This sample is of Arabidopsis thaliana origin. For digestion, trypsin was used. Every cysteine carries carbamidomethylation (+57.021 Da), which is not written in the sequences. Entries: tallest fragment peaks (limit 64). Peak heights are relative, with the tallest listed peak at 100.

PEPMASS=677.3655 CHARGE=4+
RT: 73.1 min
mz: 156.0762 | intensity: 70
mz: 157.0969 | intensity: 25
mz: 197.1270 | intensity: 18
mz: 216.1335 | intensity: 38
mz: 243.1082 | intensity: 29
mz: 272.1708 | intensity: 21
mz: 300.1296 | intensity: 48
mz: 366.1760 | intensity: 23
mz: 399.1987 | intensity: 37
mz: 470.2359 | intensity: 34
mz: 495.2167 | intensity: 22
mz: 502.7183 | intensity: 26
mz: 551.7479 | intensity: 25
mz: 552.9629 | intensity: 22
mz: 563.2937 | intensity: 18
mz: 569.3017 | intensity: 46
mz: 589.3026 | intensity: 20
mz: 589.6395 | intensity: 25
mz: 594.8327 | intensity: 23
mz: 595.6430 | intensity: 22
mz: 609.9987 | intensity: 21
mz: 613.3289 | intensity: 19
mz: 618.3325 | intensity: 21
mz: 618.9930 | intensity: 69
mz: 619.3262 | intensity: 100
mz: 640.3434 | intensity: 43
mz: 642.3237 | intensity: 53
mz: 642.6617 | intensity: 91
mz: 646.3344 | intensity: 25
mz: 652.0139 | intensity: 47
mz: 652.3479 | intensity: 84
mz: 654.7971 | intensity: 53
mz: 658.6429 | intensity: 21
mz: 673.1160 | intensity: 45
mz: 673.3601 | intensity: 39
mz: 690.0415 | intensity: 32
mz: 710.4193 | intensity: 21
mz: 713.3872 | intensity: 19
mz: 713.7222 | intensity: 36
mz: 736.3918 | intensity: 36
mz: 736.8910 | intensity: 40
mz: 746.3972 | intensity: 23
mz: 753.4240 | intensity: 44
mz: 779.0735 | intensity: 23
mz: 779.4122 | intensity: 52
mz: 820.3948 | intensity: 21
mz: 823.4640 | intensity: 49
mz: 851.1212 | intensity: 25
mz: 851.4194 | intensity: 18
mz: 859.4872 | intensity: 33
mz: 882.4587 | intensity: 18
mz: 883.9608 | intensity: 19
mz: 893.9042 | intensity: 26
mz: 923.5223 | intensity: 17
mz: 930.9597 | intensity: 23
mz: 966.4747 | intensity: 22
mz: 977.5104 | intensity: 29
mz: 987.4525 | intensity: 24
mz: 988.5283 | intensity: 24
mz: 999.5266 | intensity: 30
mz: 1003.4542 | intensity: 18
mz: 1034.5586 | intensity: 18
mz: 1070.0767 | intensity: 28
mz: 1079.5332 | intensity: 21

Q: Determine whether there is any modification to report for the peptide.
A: No, none to report.

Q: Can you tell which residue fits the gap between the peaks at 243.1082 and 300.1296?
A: Gap of 57.0214 observed, consistent with residue mass 57.0215 for glycine (G).

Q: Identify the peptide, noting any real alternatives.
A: GVSKPLQPHTAAFHPSQAVIAVAVGSH (prob. 99%)

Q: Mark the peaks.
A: 619.3262 is b18+++ iso1 | 652.3479 is b19+++ iso1 | 156.0762 is y1 | 618.9930 is b18+++ | 779.4122 is y23+++ iso1 | 300.1296 is y3 | 652.0139 is b19+++ | 569.3017 is y6 | 673.1160 is prec-NH3++++ | 753.4240 is y8 | 640.3434 is y7 | 736.8910 is b14++ iso1 | 216.1335 is a3 | 399.1987 is y4 | 713.7222 is b21+++ iso1 | 736.3918 is b14++ | 470.2359 is y5 | 977.5104 is b19++ | 243.1082 is y2 | 157.0969 is b2 | 851.1212 is b26+++ | 779.0735 is y23+++ | 618.3325 is y13++ | 710.4193 is b7 | 713.3872 is b21+++ | 883.9608 is b17-NH3++ | 1034.5586 is y11-NH3 | 923.5223 is y10

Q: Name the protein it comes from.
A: Transducin/WD40 repeat-like superfamily protein (TWD40-1, F4J0P2), residues 17 to 43; it is shared, with other genes numbering 5.

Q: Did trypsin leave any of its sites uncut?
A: No, none.

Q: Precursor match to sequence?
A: The computed m/z is 677.3673; the error is therefore -2.7 ppm.

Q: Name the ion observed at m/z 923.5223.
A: m/z 923.5223 is y10: the last 10 residues (AVIAVAVGSH), charge 1+.